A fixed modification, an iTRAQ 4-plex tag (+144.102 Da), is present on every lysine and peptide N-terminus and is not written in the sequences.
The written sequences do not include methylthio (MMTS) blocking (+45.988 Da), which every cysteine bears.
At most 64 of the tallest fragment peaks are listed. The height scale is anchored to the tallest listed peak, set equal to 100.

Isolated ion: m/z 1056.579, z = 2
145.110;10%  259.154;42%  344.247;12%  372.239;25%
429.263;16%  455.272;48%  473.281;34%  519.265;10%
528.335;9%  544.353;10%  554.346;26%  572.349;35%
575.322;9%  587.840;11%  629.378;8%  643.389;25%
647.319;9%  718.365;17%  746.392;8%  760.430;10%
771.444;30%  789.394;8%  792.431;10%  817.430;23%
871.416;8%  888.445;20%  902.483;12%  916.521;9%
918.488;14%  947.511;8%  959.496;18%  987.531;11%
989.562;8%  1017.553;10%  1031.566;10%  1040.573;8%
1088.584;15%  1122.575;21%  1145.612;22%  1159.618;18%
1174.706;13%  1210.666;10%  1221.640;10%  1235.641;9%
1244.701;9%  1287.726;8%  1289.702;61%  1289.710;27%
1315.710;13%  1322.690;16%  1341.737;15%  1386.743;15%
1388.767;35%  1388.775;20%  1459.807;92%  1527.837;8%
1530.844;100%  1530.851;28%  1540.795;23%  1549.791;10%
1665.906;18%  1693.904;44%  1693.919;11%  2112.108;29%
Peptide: NITVAQMKDVAAYLSSL (prob. 0.99)
Formula: C88[13C]6H158N22[15N]2O28S | Monoisotopic mass: 2111.1540 Da | Precursor neutral mass: 2111.143 Da
Ions assigned: 145.110 is whole tag, 259.154 is b1+, 344.247 is a2+, 372.239 is b2+, 455.272 is b3-H2O+, 473.281 is b3+, 544.353 is a4+, 554.346 is b4-H2O+, 572.349 is b4+, 587.840 is b8++, 643.389 is b5+, 771.444 is b6+, 902.483 is b7+, 918.488 is y16-H2O++, 947.511 is b15++, 1174.706 is b8+, 1210.666 is y10+, 1289.710 is b9+, 1341.737 is y11+, 1388.775 is b10+, 1459.807 is b11+, 1530.851 is b12+, 1540.795 is y13+, 1665.906 is a13+, 1693.919 is b13+

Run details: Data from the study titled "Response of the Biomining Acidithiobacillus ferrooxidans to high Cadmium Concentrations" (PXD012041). Organism of origin: Acidithiobacillus ferrooxidans ATCC 53993. Sample conditions: strain: ATCC 53993; material: cells; itraq mix: control (114), adapted to 100 mM CdSO4 (115), 60 min shock in 75 mM CdSO4 (116). The protein sample was treated with trypsin for digestion. The experiment used TripleTOF 5600 as its mass spectrometer.